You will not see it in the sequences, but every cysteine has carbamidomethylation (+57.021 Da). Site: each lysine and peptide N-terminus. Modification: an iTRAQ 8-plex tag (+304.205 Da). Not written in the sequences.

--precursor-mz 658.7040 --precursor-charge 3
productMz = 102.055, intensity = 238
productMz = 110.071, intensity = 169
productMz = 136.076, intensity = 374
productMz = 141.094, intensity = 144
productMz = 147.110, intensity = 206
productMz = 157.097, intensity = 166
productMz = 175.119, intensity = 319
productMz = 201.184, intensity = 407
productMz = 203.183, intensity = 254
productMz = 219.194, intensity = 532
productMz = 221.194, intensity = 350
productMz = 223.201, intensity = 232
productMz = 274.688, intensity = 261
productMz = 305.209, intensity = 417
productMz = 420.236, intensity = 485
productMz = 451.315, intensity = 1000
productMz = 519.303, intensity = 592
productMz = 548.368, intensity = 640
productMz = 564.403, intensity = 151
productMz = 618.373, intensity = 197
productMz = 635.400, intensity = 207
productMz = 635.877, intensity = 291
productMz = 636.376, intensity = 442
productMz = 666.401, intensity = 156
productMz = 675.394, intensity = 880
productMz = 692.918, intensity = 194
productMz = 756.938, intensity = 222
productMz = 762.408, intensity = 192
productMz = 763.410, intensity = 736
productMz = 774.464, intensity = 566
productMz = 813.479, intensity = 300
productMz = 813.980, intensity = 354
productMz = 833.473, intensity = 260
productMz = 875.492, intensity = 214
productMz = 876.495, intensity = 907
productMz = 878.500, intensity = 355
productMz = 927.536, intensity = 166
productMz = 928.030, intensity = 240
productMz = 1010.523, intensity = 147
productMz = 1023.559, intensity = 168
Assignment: ELSELFGSTASPK
Estimated confidence: 0.99
Mods: only the fixed ones
Molecular formula: C74[13C]14H144N20[15N]2O28
Calculated mass: 1973.0931 Da
Precursor mass error: -1.5 ppm
Cleavages seen: 6 of 12
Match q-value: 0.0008
Protein match: EF-hand domain-containing protein (PTTT1_LOCUS10754, A0A8J9X4C5)
Species: Phaeodactylum tricornutum
Observed mass: 1973.090 Da
Assigned peaks:
productMz = 102.055, intensity = 238, ion = imm(E)
productMz = 110.071, intensity = 169, ion = n/a
productMz = 136.076, intensity = 374, ion = n/a
productMz = 141.094, intensity = 144, ion = n/a
productMz = 147.110, intensity = 206, ion = n/a
productMz = 157.097, intensity = 166, ion = n/a
productMz = 175.119, intensity = 319, ion = n/a
productMz = 201.184, intensity = 407, ion = n/a
productMz = 203.183, intensity = 254, ion = n/a
productMz = 219.194, intensity = 532, ion = n/a
productMz = 221.194, intensity = 350, ion = n/a
productMz = 223.201, intensity = 232, ion = n/a
productMz = 274.688, intensity = 261, ion = y2^2
productMz = 305.209, intensity = 417, ion = cleaved tag
productMz = 420.236, intensity = 485, ion = n/a
productMz = 451.315, intensity = 1000, ion = y1
productMz = 519.303, intensity = 592, ion = n/a
productMz = 548.368, intensity = 640, ion = y2
productMz = 564.403, intensity = 151, ion = n/a
productMz = 618.373, intensity = 197, ion = y3-17
productMz = 635.400, intensity = 207, ion = y3
productMz = 635.877, intensity = 291, ion = n/a
productMz = 636.376, intensity = 442, ion = n/a
productMz = 666.401, intensity = 156, ion = n/a
productMz = 675.394, intensity = 880, ion = n/a
productMz = 692.918, intensity = 194, ion = n/a
productMz = 756.938, intensity = 222, ion = n/a
productMz = 762.408, intensity = 192, ion = y12-17^2
productMz = 763.410, intensity = 736, ion = b4
productMz = 774.464, intensity = 566, ion = n/a
productMz = 813.479, intensity = 300, ion = n/a
productMz = 813.980, intensity = 354, ion = n/a
productMz = 833.473, intensity = 260, ion = n/a
productMz = 875.492, intensity = 214, ion = n/a
productMz = 876.495, intensity = 907, ion = b5
productMz = 878.500, intensity = 355, ion = n/a
productMz = 927.536, intensity = 166, ion = n/a
productMz = 928.030, intensity = 240, ion = n/a
productMz = 1010.523, intensity = 147, ion = n/a
productMz = 1023.559, intensity = 168, ion = b6

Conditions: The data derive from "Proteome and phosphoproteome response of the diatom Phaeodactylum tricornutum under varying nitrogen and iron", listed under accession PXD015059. Species sampled: Phaeodactylum tricornutum. Experimental condition: material: cells. Proteolysis was carried out with trypsin. Measured on LTQ Orbitrap Velos.